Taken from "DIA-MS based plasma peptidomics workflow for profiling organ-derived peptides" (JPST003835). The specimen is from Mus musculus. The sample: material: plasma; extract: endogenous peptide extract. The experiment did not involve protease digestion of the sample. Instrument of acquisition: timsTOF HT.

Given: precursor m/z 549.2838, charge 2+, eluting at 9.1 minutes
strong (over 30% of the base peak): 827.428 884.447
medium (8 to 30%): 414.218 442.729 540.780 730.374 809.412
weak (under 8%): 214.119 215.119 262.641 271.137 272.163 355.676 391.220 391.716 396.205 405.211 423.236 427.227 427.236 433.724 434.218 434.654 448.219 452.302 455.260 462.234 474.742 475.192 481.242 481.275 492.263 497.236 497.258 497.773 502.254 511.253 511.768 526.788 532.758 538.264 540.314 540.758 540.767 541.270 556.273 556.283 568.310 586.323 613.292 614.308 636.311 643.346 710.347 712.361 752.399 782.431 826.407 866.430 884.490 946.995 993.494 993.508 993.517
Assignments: 214.119 b2; 272.163 y3; 405.211 y9-18^2; 414.218 y9^2; 433.724 y10-18^2; 434.218 y10-17^2; 442.729 y10^2; 462.234 b10^2; 492.263 y11^2; 511.768 b11^2; 540.767 p-17^2; 556.273 internal PSGKEG; 568.310 y6-18; 586.323 y6; 643.346 y7; 712.361 y8-18; 730.374 y8; 809.412 y9-18; 826.407 b9; 827.428 y9; 884.447 y10
Call: NVGPSGKEGPVG - 0.99
Molecular formula: C46H76N14O17
Monoisotopic mass: 1096.5513 Da
Precursor mass error: +1.6 ppm
Backbone bonds with an ion: 9 of 11
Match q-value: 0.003
Protein match: Collagen alpha-2(I) chain (Col1a2, Q01149)
Organism: Mus musculus
Neutral mass: 1096.553 Da
Order not fixed by the main ion series: K7-G9